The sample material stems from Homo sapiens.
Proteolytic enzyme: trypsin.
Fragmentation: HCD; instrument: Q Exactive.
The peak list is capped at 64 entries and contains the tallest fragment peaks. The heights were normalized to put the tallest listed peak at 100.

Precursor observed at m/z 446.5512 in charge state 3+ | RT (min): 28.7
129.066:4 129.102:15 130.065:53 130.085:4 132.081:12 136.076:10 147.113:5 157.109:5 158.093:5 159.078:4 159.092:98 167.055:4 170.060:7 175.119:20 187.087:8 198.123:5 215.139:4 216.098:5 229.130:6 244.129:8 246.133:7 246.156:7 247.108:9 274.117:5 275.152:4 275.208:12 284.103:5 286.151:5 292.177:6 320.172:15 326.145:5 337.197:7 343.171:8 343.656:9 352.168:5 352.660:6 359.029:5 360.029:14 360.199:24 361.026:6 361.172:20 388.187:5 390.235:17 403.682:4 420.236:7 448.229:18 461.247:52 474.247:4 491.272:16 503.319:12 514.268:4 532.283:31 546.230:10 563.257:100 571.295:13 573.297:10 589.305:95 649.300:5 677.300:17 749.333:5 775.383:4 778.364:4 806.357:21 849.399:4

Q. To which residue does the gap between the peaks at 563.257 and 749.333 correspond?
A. Between the peaks lies a gap of 186.076, matching tryptophan (W), for which the residue mass is 186.079.

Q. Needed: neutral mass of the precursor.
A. Neutral mass = 3 × (m/z − 1.00728) = 1336.632 Da.

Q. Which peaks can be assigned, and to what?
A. y1 +R 175.119, y2 +A 246.156, y3 +N 360.199, y4 +T 461.247, y5 +A 532.283, y6 +G 589.305, y7 +W 775.383, b2 +RY 320.172, b3 +Q 448.229, b4 +D 563.257, b5 +W 749.333, b6 +G 806.357, b6^2+ 403.682, y1-H2O 157.109, y1-NH3 158.093, y2-NH3 229.130, y3-NH3 343.171, y5-H2O 514.268, y6-H2O 571.295, y6-H2O^2+ 286.151, b4-NH3 546.230, a2 292.177, a3 420.236, a6 778.364, internal GA 129.066, internal TN 216.098, imm Y 136.076, imm W 159.092

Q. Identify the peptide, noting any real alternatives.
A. RYQDWGATNAR
Estimated probability: 0.99